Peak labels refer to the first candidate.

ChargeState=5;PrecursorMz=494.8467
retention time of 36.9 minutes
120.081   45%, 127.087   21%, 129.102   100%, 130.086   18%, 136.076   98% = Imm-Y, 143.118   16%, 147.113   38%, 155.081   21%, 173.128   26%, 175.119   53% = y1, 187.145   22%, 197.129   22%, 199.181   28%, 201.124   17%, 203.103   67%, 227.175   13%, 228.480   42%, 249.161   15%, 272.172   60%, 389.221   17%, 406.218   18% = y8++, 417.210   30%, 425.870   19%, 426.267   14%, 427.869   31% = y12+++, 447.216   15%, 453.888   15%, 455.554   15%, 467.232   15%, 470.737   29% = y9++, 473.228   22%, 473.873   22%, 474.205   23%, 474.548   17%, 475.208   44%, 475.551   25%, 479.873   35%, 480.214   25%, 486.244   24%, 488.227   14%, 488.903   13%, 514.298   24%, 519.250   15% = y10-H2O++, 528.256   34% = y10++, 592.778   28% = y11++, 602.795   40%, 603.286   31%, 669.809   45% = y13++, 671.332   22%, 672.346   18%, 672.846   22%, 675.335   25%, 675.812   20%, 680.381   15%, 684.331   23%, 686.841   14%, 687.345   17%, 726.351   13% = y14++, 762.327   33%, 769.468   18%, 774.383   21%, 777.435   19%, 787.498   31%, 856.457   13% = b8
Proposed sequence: GRIVETEAYLGPEDEAAHSRGGR
P(correct): 0.90
Chemical formula: C103H164N34O37; Mass error: -1.0 ppm; Explained intensity: 22%; Organism: Homo sapiens; Observed mass: 2469.197 Da

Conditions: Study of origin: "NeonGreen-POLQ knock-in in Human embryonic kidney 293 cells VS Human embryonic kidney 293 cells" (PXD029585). Species: Homo sapiens. Nuclear extracts (5 mg) immunoprecipitated with mNeonGreen-Trap magnetic agarose beads, on-bead trypsin/LysC digestion, C18 StageTip desalting; label-free nanoLC-MS/MS on Orbitrap Exploris 480. Sample details: strain: HEK-293T; material: nuclear extract; extract: mNeonGreen-Trap immunoprecipitation. The digestion used trypsin. For these measurements the instrument was Orbitrap Exploris 480 and fragmentation was done by HCD.